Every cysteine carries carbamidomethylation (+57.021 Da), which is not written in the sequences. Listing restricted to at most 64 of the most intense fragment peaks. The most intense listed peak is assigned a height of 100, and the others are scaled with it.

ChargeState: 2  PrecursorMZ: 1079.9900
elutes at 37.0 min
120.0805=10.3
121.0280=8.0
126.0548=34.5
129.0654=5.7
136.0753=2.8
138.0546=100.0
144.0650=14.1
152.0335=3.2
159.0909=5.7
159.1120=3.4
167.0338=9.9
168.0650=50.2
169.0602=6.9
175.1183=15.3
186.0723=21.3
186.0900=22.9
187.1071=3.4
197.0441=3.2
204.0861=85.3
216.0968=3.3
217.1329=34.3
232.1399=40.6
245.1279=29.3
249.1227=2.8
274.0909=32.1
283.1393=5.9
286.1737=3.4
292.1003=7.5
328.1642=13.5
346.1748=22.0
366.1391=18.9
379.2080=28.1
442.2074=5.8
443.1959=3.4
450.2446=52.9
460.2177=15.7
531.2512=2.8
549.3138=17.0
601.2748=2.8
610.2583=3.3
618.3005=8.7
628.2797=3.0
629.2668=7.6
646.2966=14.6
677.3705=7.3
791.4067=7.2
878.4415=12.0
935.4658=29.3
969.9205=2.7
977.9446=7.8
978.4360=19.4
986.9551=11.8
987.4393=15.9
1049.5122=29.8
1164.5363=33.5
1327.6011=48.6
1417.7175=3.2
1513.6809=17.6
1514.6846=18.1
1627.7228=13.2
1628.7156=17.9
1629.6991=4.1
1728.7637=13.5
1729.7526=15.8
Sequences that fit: {"GQPFTNWYDNGSNQVAFGR at M+1": "60%", "GQPFTN[Deamidated]WYDNGSNQVAFGR": "30%"}
The 1 Da shift has two readings: isotope or deamidation.
Ion assignments (top candidate):
120.0805	imm F
136.0753	imm Y
159.0909	imm W
169.0602	b2-NH3
175.1183	y1
216.0968	internal-TN
217.1329	internal-PF-CO
232.1399	y2
245.1279	internal-PF
249.1227	internal-FT
283.1393	b3
328.1642	internal-PFT-H2O
346.1748	internal-PFT
379.2080	y3
450.2446	y4
460.2177	internal-PFTN
531.2512	b5
549.3138	y5
646.2966	internal-PFTNW
677.3705	y6
791.4067	y7
878.4415	y8
935.4658	y9
977.9446	y17-H2O^2
978.4360	y17-NH3^2
986.9551	y17^2
1049.5122	y10
1164.5363	y11
1327.6011	y12
1513.6809	y13
1514.6846	y13 13C
1627.7228	y14
1628.7156	y14 13C
1728.7637	y15
1729.7526	y15 13C

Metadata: The sample derives from Homo sapiens. The sample: material: urine; clinical group: healthy; extract: protein fraction (ultrafiltration retentate, digested); fraction: fraction 3-5; method: LC-MS/MS, Q Exactive. Precursor fragmentation: HCD.